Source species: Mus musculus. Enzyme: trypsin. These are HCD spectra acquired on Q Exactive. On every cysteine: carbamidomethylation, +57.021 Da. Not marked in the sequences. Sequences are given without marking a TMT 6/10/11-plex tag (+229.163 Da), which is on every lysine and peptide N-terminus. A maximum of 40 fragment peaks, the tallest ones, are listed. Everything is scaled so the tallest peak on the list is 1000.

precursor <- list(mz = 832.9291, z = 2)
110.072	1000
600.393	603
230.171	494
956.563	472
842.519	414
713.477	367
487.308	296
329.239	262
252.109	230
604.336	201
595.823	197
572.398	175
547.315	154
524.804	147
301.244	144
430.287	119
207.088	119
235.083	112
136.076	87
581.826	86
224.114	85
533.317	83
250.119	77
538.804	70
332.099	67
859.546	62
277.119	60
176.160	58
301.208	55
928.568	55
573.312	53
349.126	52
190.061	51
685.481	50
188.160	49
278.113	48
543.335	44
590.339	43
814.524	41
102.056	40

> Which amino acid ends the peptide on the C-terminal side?
F (phenylalanine).

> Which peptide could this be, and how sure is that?
VTGLLENHNYEF
Match probability: 99%

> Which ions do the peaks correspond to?
* 110.072 = Imm-H
* 600.393 = b4
* 230.171 = tag ion
* 956.563 = b7
* 842.519 = b6
* 713.477 = b5
* 487.308 = b3
* 329.239 = b1
* 252.109 = int(NH)
* 604.336 = b9++
* 595.823 = b9-NH3++
* 572.398 = a4
* 547.315 = b8++
* 301.244 = a1
* 430.287 = b2
* 136.076 = Imm-Y
* 224.114 = int(NH-CO)
* 250.119 = int(NY-CO)
* 538.804 = b8-NH3++
* 277.119 = y2-H2O
* 928.568 = a7
* 685.481 = a5
* 278.113 = int(NY)
* 814.524 = a6
* 102.056 = Imm-E

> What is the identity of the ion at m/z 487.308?
The peak at m/z 487.308 is the ion b3, which here means the first 3 residues (VTG), charge 1+.

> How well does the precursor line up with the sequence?
The calculated m/z equals 832.9277; accordingly, the error equals +1.7 ppm.

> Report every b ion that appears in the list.
b1, b2, b3, b4, b5, b6, b7, b8 and b9.